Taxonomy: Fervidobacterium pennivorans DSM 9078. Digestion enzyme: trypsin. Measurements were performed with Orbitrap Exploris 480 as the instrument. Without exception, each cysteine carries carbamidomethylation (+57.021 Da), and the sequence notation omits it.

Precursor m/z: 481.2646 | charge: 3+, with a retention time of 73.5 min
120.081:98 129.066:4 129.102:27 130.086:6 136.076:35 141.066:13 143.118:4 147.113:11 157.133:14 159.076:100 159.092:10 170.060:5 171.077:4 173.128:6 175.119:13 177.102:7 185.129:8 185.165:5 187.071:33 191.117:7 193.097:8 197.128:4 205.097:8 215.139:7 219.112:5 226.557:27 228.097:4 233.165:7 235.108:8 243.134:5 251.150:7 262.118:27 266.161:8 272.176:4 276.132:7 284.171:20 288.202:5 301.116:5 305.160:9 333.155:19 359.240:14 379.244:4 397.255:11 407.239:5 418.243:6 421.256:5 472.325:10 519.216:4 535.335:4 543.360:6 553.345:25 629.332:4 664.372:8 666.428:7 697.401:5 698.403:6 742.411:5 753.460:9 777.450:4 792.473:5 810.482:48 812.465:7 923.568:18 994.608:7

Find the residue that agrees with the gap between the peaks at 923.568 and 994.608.
The separation is 71.040, consistent with alanine (A) at residue mass 71.037.

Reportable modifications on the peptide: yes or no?
No, none.

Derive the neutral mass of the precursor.
1440.772 Da, calculated as (m/z − 1.00728) × 3.

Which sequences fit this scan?
  DAGGFALGSIGVLHK - 99%

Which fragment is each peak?
159.076 (a(2)), 120.081 (imm. F), 810.482 (y(8)), 187.071 (b(2)), 262.118 (internal-GGF), 129.102 (y(1)-H2O), 553.345 (y(5)), 284.171 (y(2)), 333.155 (internal-AGGF), 923.568 (y(9)), 157.133 (internal-AL-CO), 147.113 (y(1)), 397.255 (y(3)), 753.460 (y(7)), 205.097 (internal-GF), 185.129 (internal-AL), 266.161 (y(2)-H2O), 666.428 (y(6)), 251.150 (internal-LH), 191.117 (internal-FA-CO), 994.608 (y(10)), 276.132 (internal-GFA), 177.102 (internal-GF-CO), 130.086 (y(1)-NH3), 219.112 (internal-FA), 792.473 (y(8)-H2O), 301.116 (b(4)), 407.239 (internal-GVLH), 519.216 (b(6)), 129.066 (internal-AG), 379.244 (y(3)-H2O)

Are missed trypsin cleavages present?
None were missed.